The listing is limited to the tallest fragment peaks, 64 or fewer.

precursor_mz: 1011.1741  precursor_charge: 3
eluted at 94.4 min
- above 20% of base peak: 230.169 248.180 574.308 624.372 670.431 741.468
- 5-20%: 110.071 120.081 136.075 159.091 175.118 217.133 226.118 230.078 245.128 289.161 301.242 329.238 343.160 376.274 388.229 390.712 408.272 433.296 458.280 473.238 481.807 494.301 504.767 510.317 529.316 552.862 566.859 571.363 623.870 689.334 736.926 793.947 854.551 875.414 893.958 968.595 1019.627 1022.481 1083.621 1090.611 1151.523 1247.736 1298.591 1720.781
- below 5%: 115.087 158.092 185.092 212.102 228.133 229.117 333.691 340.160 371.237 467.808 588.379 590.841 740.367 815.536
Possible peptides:
1. (+229.16)-VK(+229.16)EFGIDPQNM(+15.99)FEFWDWVGGR: 0.98
Formula: C136[13C]8H205N31[15N]2O37S
Explained intensity: 53%
Cleavages seen: 17 of 20
Protein: Glucose-6-phosphate isomerase (Gpi, P06745)
Taxon: Mus musculus
Precursor neutral mass: 3030.500 Da
Order not fixed by the main ion series: K2-E3, P8-Q9
What each peak is: 624.372 is b7++ | 230.169 is cleaved tag | 574.308 is y5 | 1247.736 is b7 | 510.317 is b5++ | 120.081 is immonium F | 289.161 is y3 | 408.272 is b3++ | 175.118 is y1 | 1022.481 is y8 | 329.238 is b1 | 875.414 is y7 | 793.947 is b10++ | 1720.781 is y14-CH4SO | 689.334 is y6 | 226.118 is int PQ | 159.091 is immonium W | 301.242 is a1 | 566.859 is b6++ | 1298.591 is y10 | 1019.627 is b5 | 1151.523 is y9 | 388.229 is y4 | 736.926 is b9++ | 481.807 is b4++ | 340.160 is int PQN | 229.117 is int ID | 815.536 is b3 | 158.092 is y1-NH3

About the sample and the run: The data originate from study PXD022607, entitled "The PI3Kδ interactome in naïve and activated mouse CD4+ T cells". The biological material was derived from Mus musculus. Sample conditions: material: CD4+ T cell blasts; extract: streptavidin affinity purification; mixed: p110δ-AviTag vs control pull-down, unstimulated vs TCR-stimulated. Proteolysis: trypsin. Setup: Q Exactive Plus, HCD.